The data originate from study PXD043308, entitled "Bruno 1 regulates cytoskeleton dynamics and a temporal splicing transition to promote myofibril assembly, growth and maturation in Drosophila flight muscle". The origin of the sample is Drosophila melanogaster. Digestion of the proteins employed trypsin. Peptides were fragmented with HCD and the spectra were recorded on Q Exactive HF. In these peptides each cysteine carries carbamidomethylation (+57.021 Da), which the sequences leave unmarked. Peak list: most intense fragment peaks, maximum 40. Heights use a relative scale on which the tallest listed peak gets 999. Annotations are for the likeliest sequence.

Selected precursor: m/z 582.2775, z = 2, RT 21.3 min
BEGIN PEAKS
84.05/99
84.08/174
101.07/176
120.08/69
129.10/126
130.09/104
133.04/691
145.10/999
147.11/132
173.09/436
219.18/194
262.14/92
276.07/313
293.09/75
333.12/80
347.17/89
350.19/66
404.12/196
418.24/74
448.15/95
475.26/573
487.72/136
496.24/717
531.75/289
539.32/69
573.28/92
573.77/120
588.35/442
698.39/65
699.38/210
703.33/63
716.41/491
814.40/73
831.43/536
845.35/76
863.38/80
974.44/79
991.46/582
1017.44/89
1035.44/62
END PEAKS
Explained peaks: 147.11 is y1 +K, 262.14 is y2 +D, 418.24 is y3 +R, 475.26 is y4 +G, 588.35 is y5 +L, 716.41 is y6 +Q, 831.43 is y7 +D, 991.46 is y8 +C, 496.24 is y8++, 531.75 is y9++ +A, 173.09 is b2 +TA, 333.12 is b3 +C, 448.15 is b4 +D, 1017.44 is b9, 129.10 is y1-H2O, 130.09 is y1-NH3, 698.39 is y6-H2O, 699.38 is y6-NH3, 350.19 is y6-NH3++, 814.40 is y7-NH3, 974.44 is y8-NH3, 487.72 is y8-NH3++, 145.10 is a2, 573.28 is precursor-H2O++, 573.77 is precursor-NH3++, 276.07 is int. CD, 404.12 is int. CDQ, 84.05 is imm Q-NH3, 84.08 is imm K-NH3, 101.07 is imm Q, 133.04 is imm C(cam)
Top hit: TACDQLGRDK
Confidence in the match: 99%
Also possible: -
PTMs: only the fixed ones
Calculated monoisotopic mass: 1162.5401 Da
Measured neutral mass: 1162.540 Da